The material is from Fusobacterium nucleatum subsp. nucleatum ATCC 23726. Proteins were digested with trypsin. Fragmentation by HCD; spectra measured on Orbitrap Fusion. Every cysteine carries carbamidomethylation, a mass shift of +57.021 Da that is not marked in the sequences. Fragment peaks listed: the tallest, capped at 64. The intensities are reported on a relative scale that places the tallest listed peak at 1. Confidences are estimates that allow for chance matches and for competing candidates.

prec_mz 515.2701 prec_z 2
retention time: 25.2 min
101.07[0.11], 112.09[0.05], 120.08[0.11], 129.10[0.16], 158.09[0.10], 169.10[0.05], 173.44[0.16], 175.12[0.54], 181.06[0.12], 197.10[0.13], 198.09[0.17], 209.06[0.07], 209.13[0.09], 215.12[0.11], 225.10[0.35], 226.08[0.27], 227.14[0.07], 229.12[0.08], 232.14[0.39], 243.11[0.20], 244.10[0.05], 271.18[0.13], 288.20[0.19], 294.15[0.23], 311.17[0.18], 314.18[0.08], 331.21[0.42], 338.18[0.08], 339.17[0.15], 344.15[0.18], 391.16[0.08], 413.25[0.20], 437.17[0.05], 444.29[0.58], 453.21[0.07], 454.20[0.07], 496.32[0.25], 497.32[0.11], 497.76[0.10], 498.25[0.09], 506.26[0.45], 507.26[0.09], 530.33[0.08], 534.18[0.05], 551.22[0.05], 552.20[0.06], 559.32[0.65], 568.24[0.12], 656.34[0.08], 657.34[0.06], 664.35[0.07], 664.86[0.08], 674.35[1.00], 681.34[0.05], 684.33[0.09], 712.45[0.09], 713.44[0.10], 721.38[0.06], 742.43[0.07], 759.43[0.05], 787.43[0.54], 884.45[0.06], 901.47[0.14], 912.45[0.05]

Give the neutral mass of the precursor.
1028.526 Da, where the mass equals 2 times (m/z − 1.00728).

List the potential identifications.
QNIDDIVGR
Certainty: 0.99

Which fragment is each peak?
- y_6, 674.35
- y_5, 559.32
- y_4, 444.29
- y_7, 787.43
- y_1, 175.12
- parent-H2O++, 506.26
- y_3, 331.21
- y_2, 232.14
- b_2-H2O, 225.10
- b_2-NH3, 226.08
- b_2, 243.11
- int IDD, 344.15
- b_3-NH3, 339.17
- y_8, 901.47
- b_5-H2O, 568.24
- a_1, 101.07
- a_2, 215.12
- y_1-NH3, 158.09
- int ID, 229.12
- y_3-NH3, 314.18
- b_3-H2O, 338.18
- y_6-H2O, 656.34
- b_4-H2O, 453.21
- y_8-NH3, 884.45
- imm R-NH3, 112.09

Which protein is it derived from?
Nicotinate-nucleotide--dimethylbenzimidazole phosphoribosyltransferase (cobT, Q8RF14), residues 197 to 205.

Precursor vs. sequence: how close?
m/z calculated: 515.2698. Resulting error: +0.6 ppm.

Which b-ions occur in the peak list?
b2.